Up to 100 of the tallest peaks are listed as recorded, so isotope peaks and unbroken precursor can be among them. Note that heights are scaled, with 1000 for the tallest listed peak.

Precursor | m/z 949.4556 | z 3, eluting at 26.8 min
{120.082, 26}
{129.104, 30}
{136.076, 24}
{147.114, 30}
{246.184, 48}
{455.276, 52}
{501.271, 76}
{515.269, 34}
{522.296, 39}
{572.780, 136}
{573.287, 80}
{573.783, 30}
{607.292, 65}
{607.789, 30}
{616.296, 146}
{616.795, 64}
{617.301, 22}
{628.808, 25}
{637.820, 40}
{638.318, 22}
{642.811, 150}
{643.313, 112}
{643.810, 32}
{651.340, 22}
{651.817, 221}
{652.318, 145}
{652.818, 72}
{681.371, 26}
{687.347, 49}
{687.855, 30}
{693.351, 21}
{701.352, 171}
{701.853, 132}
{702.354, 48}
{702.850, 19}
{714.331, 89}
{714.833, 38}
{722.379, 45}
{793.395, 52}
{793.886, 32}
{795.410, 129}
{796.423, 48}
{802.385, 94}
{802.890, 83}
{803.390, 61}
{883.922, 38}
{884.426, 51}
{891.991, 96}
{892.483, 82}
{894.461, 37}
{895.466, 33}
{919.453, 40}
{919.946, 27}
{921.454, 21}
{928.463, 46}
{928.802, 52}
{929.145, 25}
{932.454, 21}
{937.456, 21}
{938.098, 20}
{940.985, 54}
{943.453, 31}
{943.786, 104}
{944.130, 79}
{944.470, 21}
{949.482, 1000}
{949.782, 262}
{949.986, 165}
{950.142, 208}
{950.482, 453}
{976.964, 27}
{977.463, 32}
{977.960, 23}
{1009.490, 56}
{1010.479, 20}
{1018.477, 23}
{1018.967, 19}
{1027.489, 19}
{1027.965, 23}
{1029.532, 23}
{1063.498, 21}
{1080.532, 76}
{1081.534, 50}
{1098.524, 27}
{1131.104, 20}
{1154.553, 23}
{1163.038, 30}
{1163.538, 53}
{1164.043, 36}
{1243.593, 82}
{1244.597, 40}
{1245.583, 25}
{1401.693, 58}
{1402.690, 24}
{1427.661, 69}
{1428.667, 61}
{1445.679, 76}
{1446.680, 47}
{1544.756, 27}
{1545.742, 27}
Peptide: AGGRIPENPHDSAVW[Oxidation]YADTAAEFEVK [90%]
Matched intensity: 55% | Bonds covered: 18 of 25 | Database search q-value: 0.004 | Taxon: Acididesulfobacillus acetoxydans
Peak annotations: imm(F) = 120.082, y(1)-H2O = 129.104, imm(Y) = 136.076, y(1) = 147.114, y(2) = 246.184, b(5) = 455.276, b(10) 2+ = 515.269, y(4) = 522.296, b(11) 2+ = 572.780, b(11) 2+ isotope = 573.287, b(12)-H2O 2+ = 607.292, b(12)-H2O 2+ isotope = 607.789, b(12) 2+ = 616.296, b(12) 2+ isotope = 616.795, b(12) 2+ 2nd isotope = 617.301, b(13)-H2O 2+ = 642.811, b(13)-H2O 2+ isotope = 643.313, b(13)-H2O 2+ 2nd isotope = 643.810, y(5) = 651.340, b(13) 2+ = 651.817, b(13) 2+ isotope = 652.318, b(13) 2+ 2nd isotope = 652.818, b(7) = 681.371, b(14) 2+ = 701.352, b(14) 2+ isotope = 701.853, b(14) 2+ 2nd isotope = 702.354, b(14) 2+ 3rd isotope = 702.850, y(12)-H2O 2+ = 714.331, y(12)-H2O 2+ isotope = 714.833, y(6) = 722.379, b(15)-H2O 2+ = 793.395, b(15)-NH3 2+ = 793.886, b(8) = 795.410, b(15) 2+ = 802.385, b(15) 2+ isotope = 802.890, b(15) 2+ 2nd isotope = 803.390, b(16) 2+ = 883.922, b(16) 2+ isotope = 884.426, y(8) = 894.461, y(8) isotope = 895.466, b(17) 2+ = 919.453, prec-H2O 3+ = 943.453, prec-NH3 3+ = 943.786, b(18) 2+ = 976.964, b(18) 2+ isotope = 977.463, b(18) 2+ 2nd isotope = 977.960, y(9) = 1009.490, b(19)-H2O 2+ = 1018.477, b(19) 2+ = 1027.489, b(10) = 1029.532, y(10)-NH3 = 1063.498, y(10) = 1080.532, y(10) isotope = 1081.534, b(21) 2+ = 1098.524, b(22) 2+ = 1163.038, b(22) 2+ isotope = 1163.538, b(22) 2+ 2nd isotope = 1164.043, y(11) = 1243.593, y(11) isotope = 1244.597, b(14) = 1401.693, b(14) isotope = 1402.690, y(12)-H2O = 1427.661, y(12)-H2O isotope = 1428.667, y(12) = 1445.679, y(12) isotope = 1446.680, y(13) = 1544.756

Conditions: The biological material was derived from Acididesulfobacillus acetoxydans. Sample conditions: strain: DSM 29876; material: cells; medium: anoxic basal medium with glycerol and yeast extract; time: mid-exponential phase; treatment: nitrate as electron acceptor (20 mM nitrate). The digesting enzyme was trypsin. Data were collected with HCD fragmentation on Orbitrap Exploris 480.